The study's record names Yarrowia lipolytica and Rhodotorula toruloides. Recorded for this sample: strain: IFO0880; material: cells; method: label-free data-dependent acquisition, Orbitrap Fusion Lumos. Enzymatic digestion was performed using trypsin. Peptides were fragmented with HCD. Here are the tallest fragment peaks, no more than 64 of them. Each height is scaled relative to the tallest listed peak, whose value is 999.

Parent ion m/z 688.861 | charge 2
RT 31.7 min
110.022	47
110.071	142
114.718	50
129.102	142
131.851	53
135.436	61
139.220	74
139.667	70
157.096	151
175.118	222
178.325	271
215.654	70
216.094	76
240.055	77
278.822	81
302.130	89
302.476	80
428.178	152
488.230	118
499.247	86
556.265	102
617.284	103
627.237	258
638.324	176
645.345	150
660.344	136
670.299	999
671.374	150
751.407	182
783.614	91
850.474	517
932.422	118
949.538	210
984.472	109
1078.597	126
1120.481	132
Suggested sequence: SPNEVVIYRDGK (confidence 99%)
Share of listed intensity explained: 33%
Bond coverage: 6 of 11
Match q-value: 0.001
Measured neutral mass: 1375.707 Da
Residues the ladder does not order: P2-N3, Y8-K12
Peak assignments:
850.474: y7
949.538: y8
751.407: y6
638.324: y5
428.178: b4
157.096: a2
645.345: y11++
129.102: y1-H2O
1078.597: y9
302.130: y3-NH3